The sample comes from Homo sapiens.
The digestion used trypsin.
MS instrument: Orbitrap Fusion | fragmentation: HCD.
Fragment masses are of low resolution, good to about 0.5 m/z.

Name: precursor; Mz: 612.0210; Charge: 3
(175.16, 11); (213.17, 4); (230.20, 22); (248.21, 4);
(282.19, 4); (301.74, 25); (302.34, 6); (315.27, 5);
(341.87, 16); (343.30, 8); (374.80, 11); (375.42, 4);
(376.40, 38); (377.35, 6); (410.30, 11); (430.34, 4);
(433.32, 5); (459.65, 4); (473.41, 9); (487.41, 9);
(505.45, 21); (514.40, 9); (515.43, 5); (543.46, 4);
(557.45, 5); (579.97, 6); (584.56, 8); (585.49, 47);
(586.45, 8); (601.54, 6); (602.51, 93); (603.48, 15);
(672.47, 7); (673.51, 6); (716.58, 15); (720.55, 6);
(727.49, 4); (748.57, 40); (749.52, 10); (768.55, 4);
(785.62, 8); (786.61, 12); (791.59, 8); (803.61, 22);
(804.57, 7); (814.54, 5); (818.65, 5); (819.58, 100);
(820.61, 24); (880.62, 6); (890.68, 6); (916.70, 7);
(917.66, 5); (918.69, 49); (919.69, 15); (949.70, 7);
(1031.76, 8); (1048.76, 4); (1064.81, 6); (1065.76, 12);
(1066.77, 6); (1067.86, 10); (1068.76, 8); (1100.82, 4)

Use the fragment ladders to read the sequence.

A precursor at m/z 612.0210 with charge 3+ means a neutral mass of 1833.041 Da.

y series from the C-terminal end, starting value H2O + H+ (19.018):
y1 376.40: +357.38 = K(+229.16)
y2 505.45: +129.05 = E
y3 602.51: +97.06 = P
y4 716.58: +114.07 = N
y5 803.61: +87.03 = S
y6 916.70: +113.09 = L/I
MH+ minus the last y ion: 917.35 = a gap, left open

For the b series, read from the N-terminus and start from a proton (1.007):
b1 343.30: +342.29 = L/I with the terminal +229.16
b3 514.40: +171.10 = perhaps G + N (order unknown)
b4 585.49: +71.09 = A
b5 748.57: +163.08 = Y
b6 819.58: +71.01 = A
b7 918.69: +99.11 = V
b8 1031.76: +113.07 = L/I

Combined: [TMT6plex]-L[171.10 Da]AYAVLSNPEK[TMT6plex]. These steps give only the mass of each gap. I and L are not distinguished.

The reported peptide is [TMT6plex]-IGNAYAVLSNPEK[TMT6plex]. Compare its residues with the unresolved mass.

171.10 Da is GN, whose residues add up to 171.064.
Its calculated mass is 1833.040 Da, and the precursor gives 1833.041.

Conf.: very strong, 99%
Marked peaks:
376.40 y1 +K[TMT6plex]
505.45 y2 +E
602.51 y3 +P
301.74 y3 2+
716.58 y4 +N
803.61 y5 +S
916.70 y6 +L
343.30 b1 +[TMT6plex]-I
514.40 b3 +GN
585.49 b4 +A
748.57 b5 +Y
374.80 b5 2+
819.58 b6 +A
410.30 b6 2+
918.69 b7 +V
1031.76 b8 +L
487.41 y2-H2O
584.56 y3-H2O
785.62 y5-H2O
786.61 y5-NH3
1100.82 b9-H2O
557.45 a4
720.55 a5
377.35 y1 isotope
586.45 b4 isotope
603.48 y3 isotope
749.52 b5 isotope
804.57 y5 isotope
820.61 b6 isotope
919.69 b7 isotope